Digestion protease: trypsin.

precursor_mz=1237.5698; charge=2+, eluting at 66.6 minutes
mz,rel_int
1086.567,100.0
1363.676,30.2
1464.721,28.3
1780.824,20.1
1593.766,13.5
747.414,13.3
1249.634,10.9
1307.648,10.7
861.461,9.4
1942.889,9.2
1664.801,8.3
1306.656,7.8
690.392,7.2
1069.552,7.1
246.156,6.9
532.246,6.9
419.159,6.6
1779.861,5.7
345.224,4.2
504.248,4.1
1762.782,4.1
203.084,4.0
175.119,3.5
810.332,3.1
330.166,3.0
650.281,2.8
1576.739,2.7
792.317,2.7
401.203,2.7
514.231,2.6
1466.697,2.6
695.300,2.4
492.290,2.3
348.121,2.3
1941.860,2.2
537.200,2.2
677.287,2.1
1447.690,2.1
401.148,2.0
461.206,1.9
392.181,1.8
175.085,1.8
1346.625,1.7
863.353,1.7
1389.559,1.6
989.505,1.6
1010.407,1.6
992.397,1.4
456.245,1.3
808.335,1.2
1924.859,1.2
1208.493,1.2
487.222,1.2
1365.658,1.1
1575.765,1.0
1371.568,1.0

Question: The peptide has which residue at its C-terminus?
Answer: Arginine, written R.

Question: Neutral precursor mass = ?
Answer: Neutral mass: 2473.125 Da; formula: (m/z − 1.00728) × 2.

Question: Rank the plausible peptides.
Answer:
1) AMTDLYDAETGGYPQNGPTFVAR (confident)

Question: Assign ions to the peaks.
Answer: 175.119: y1, 203.084: b2, 246.156: y2, 330.166: internal TDL, 345.224: y3, 348.121: internal MTD, 392.181: internal DLY, 401.148: b4-H2O, 419.159: b4, 461.206: internal MTDL, 492.290: y4, 504.248: a5, 514.231: b5-H2O, 532.246: b5, 690.392: y6, 695.300: b6, 747.414: y7, 792.317: b7-H2O, 810.332: b7, 861.461: y8, 863.353: b8-H2O, 992.397: b9-H2O, 1010.407: b9, 1086.567: y10, 1249.634: y11, 1306.656: y12, 1307.648: y12 13C, 1363.676: y13, 1447.690: y14-NH3, 1464.721: y14, 1575.765: y15-H2O, 1576.739: y15-NH3, 1593.766: y15, 1664.801: y16, 1942.889: y18

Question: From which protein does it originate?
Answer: Glutaminase GtaA (SMACR_06286, A0A8S8ZZ04), residues 651 to 673.

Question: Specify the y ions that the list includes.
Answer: y1, y2, y3, y4, y6, y7, y8, y10, y11, y12, y13, y14, y15, y16 and y18.

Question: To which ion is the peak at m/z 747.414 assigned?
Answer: The ion y7 accounts for m/z 747.414: the last 7 residues (GPTFVAR), charge 1+.